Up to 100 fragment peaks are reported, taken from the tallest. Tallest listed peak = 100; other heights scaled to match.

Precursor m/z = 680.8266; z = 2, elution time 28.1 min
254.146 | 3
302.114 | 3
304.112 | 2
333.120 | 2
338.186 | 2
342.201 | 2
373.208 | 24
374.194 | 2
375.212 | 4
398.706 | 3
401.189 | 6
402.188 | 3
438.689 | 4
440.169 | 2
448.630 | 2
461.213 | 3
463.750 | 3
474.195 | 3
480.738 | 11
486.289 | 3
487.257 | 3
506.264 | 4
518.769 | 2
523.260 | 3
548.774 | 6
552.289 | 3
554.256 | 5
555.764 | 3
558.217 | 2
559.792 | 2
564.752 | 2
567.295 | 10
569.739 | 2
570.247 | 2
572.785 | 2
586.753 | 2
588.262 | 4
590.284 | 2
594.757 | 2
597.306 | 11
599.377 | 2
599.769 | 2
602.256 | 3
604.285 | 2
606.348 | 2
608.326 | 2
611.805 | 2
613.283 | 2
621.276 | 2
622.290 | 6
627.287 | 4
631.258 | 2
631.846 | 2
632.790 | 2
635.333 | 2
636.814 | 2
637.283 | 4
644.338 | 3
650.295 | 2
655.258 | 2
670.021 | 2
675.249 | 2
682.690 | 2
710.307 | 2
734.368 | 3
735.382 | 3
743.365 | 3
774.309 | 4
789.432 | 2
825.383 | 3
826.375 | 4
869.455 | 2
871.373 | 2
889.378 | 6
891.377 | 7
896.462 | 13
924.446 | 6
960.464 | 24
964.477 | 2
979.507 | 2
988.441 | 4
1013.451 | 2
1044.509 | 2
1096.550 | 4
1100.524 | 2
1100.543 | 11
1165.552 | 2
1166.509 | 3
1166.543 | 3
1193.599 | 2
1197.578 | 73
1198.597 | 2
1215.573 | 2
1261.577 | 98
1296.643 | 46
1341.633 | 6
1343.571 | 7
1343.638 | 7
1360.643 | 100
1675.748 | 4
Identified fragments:
y3 +PEK 373.208
y4 +L 486.289
y6 +M(ox)T 734.368
y8 +PE 960.464
y8++ 480.738
y9++ +M(ox) 554.256
y11 +PG 1261.577
b3 +VPG 254.146
b4 +M(ox) 401.189
b6 +PE 627.287
b7 +M(ox) 774.309
b9 +TL 988.441
y8-CH4SO 896.462
y10-CH4SO 1100.524
y11-CH4SO 1197.578
y11-H2O++ 622.290
b9-CH4SO 924.446
parent 1360.643
internal PGM(ox) 302.114
internal PGM(ox)PEM(ox) 675.249
Putative peptide: VPGM(ox)PEM(ox)TLPEK (0.99)
Modified residues: oxidation on M4 and oxidation on M7
Elemental formula: C58H97N13O20S2
Intensity explained: 58%
Precursor neutral mass: 1359.639 Da
Residues whose order the peaks leave open: P2-G3, P5-E6, P10-K12

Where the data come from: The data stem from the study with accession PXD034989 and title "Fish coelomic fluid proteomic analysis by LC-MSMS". The proteins underwent trypsin digestion. Instrument used: timsTOF Pro.